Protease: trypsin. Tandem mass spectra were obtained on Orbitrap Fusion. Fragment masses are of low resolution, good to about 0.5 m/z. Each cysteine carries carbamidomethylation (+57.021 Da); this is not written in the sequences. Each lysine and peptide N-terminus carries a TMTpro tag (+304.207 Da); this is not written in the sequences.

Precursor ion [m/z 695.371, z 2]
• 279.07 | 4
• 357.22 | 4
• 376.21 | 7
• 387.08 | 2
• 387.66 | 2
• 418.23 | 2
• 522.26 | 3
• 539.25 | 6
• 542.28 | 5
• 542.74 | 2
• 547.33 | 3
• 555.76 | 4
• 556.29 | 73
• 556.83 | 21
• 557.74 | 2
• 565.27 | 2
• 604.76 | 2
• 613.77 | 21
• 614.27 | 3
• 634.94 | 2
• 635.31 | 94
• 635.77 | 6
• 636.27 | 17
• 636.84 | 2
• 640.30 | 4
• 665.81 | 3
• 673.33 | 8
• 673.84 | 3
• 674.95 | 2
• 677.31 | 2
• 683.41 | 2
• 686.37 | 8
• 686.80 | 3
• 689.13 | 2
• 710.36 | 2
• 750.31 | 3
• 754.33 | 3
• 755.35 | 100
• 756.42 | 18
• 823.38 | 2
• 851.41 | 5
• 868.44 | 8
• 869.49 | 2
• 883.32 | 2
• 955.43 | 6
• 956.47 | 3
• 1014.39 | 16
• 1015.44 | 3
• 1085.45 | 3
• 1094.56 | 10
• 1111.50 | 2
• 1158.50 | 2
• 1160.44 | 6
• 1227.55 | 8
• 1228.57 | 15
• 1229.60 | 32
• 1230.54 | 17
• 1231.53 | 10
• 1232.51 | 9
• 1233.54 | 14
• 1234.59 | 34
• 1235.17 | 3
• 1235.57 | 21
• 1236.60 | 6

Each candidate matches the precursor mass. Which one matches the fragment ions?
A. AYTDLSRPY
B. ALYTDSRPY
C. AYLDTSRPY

A fits best. Series b and y, matched ions: 15 for A, 10 for B and 11 for C.

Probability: 0.99
Marked peaks:
755.35  b4
635.31  y5
556.29  b7 2+
756.42  b4 isotope
1014.39  y8
1094.56  b7-NH3
868.44  b5
686.37  parent-H2O 2+
376.21  b1
955.43  b6
539.25  b2
851.41  y7
279.07  y2
640.30  b3
522.26  y4
956.47  b6 isotope
1015.44  y8 isotope
750.31  y6
418.23  y3-NH3
869.49  b5 isotope
1111.50  b7